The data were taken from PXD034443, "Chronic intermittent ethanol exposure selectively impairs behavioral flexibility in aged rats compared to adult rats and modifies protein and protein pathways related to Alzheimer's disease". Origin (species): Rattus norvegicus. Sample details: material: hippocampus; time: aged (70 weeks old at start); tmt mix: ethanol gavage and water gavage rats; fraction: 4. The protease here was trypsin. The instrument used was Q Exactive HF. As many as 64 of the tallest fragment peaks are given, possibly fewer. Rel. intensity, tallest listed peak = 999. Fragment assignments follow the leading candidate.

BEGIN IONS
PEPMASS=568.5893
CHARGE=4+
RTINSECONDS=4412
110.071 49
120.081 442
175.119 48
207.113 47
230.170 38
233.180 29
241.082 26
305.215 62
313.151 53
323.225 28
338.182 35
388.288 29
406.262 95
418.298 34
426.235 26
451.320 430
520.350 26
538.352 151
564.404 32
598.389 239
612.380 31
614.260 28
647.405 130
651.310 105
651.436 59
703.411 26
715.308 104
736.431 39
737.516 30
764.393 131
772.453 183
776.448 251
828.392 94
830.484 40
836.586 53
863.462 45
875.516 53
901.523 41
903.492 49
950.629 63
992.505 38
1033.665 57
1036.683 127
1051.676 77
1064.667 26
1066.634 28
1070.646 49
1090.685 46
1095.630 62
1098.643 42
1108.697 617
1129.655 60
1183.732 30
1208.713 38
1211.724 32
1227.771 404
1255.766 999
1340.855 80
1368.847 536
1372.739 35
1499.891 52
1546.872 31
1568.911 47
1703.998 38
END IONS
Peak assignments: y1 (451.32) | y2 (598.39) | y4 (772.45) | y5 (903.49) | b1 (737.52) | b2 (836.59) | b3 (950.63) | b4 (1051.68) | b5 (1108.70) | b6 (1255.77) | b7 (1368.85) | b8 (1499.89) | b4-H2O (1033.67) | b5-H2O (1090.69) | b9-H2O (1568.91) | a6 (1227.77) | a7 (1340.86) | imm(F) (120.08) | tag ion (305.22)
Peptide: (+304.21)-K(+304.21)VNTGFLMSSFK(+304.21) (near certain, 99%)
Elemental formula: C86[13C]21H174N18[15N]6O26S
Theoretical neutral mass: 2270.3278 Da
Precursor error: +0.1 ppm
Intensity explained: 64%
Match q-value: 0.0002
Protein match: Arpin (Arpin, A6JC74)
Position in protein: 90-101
Precursor neutral mass: 2270.328 Da
Residues whose order the peaks leave open: none
Likely interfering peptide: (+304.21)-LHGFAAVLAIGSSR, 3+, precursor 568.34. Ions: y1 (175.12) | b3 (612.38) | y7 (703.41) | b5 (830.48) | b6 (901.52)